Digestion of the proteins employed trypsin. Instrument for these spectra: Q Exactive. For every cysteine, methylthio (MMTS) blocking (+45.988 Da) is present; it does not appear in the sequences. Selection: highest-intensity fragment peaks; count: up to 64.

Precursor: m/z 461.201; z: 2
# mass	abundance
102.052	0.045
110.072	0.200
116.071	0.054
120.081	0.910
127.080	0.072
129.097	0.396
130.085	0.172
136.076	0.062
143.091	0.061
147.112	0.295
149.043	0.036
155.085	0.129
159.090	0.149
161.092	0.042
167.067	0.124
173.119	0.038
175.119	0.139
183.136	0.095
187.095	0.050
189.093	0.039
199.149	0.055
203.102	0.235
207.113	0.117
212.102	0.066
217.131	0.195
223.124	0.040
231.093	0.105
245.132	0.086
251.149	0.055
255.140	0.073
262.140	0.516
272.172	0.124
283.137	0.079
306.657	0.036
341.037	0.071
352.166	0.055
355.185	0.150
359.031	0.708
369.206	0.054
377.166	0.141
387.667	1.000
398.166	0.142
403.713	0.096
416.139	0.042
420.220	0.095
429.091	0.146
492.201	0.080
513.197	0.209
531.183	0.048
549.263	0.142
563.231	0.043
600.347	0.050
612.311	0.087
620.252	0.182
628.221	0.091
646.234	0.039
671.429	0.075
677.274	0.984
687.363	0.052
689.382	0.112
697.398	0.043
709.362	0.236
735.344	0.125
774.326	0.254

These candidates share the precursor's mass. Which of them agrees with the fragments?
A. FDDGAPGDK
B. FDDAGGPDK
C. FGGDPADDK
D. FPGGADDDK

D - FPGGADDDK. Compare the matched b and y ions: 4 for A, 4 for B, 5 for C and 8 for D.

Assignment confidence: 99%
Ion assignments:
120.081: immonium F
130.085: y1-NH3
147.112: y1
212.102: int(PGG)
217.131: a2
262.140: y2
377.166: y3
387.667: y8²⁺
398.166: int(PGGAD)
513.197: int(PGGADD)
563.231: y5
620.252: y6
677.274: y7
774.326: y8